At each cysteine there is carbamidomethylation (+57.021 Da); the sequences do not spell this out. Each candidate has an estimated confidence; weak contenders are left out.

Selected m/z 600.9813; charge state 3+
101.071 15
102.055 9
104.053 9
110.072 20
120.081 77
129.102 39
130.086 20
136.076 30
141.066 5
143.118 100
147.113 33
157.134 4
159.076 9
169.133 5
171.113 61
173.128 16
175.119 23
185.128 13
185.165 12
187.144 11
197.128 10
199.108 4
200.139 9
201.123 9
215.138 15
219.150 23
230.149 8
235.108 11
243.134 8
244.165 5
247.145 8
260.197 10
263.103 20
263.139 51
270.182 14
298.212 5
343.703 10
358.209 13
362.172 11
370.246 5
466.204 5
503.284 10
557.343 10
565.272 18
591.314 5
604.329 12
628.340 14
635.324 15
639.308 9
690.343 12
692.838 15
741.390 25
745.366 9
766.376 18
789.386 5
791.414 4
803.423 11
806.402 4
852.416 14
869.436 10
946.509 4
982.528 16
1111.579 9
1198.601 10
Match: AVVFDASELQHTDQLK
Posterior probability: 90%
Chemical formula: C79H125N21O27
Monoisotopic mass: 1799.9054 Da
Precursor error: +9.3 ppm
Cleavages seen: 13 of 15
Precursor neutral mass: 1799.922 Da
Order not shown by the fragments: A1-V2, D13-Q14
Explained peaks: 101.07 = Q immonium | 102.06 = E immonium | 110.07 = H immonium | 120.08 = F immonium | 129.10 = y1-H2O | 130.09 = y1-NH3 | 141.07 = int(AS-H2O) | 143.12 = a2 | 147.11 = y1 | 159.08 = int(AS) | 171.11 = b2 | 215.14 = int(EL-CO) | 219.15 = int(VF-CO) | 235.11 = int(FD-CO) | 243.13 = int(EL) | 247.15 = int(VF) | 260.20 = y2 | 263.10 = int(FD) | 270.18 = b3 | 362.17 = int(VFD) | 370.25 = y3-H2O | 503.28 = y4 | 604.33 = y5 | 635.32 = y11 2+ | 690.34 = b7 | 692.84 = y12 2+ | 741.39 = y6 | 766.38 = y13 2+ | 852.42 = y7-NH3 | 869.44 = y7 | 982.53 = y8 | 1111.58 = y9 | 1198.60 = y10

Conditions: Digested with trypsin. Spectra from Q Exactive, fragmentation method HCD.